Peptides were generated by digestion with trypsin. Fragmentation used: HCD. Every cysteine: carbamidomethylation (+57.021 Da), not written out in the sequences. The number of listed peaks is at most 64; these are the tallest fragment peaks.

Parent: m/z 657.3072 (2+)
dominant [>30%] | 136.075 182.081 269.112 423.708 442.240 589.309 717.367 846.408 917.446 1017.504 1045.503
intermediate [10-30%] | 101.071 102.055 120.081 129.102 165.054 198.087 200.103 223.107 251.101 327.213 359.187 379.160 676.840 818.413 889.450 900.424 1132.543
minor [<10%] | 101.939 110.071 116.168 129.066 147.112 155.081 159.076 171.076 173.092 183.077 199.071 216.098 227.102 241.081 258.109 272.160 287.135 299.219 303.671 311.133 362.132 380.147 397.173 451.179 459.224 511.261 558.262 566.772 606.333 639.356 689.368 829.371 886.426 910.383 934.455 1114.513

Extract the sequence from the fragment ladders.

The precursor appears at m/z 657.3072 with charge 2+; its neutral mass is 1312.600 Da.

From the C-terminus, the y series, with water plus one proton (19.018) as its origin:
y1 182.081: +163.063 = Y
y2 269.112: +87.031 = S
y3 397.173: +128.061 = Q
From the final y ion to the whole peptide (MH+): 916.43 = residues not identified by this step

The b series is read from the N-terminus and starts from a proton (1.007):
b? 327.213: +326.206 = residues not identified by this step
b? 442.240: +115.027 = D
b? 589.309: +147.069 = F
b? 717.367: +128.058 = Q
b? 846.408: +129.041 = E
b? 917.446: +71.038 = A
b? 1045.503: +128.057 = Q
b? 1132.543: +87.040 = S
MH+ - H2O - last b ion: 163.05 = Y

Together the steps give [gap 326.206]DFQEAQSY, with each open stretch written as its mass.

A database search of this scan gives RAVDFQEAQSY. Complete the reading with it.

- RAV: calculated 326.207, observed 326.206
The whole peptide comes to 1312.605 Da, against 1312.600 measured.

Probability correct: 0.99
Fragment annotation:
182.081: y1
269.112: y2
397.173: y3
327.213: b3
442.240: b4
589.309: b5
717.367: b6
359.187: b6++
846.408: b7
423.708: b7++
917.446: b8
459.224: b8++
1045.503: b9
1132.543: b10
566.772: b10++
251.101: y2-H2O
379.160: y3-H2O
380.147: y3-NH3
451.179: y4-NH3
900.424: b8-NH3
558.262: b10-NH3++
299.219: a3
689.368: a6
818.413: a7
889.450: a8
1017.504: a9
198.087: internal QS-H2O
200.103: internal AQ
216.098: internal QS
258.109: internal QE
287.135: internal AQS
101.071: immonium Q
102.055: immonium E
120.081: immonium F
136.075: immonium Y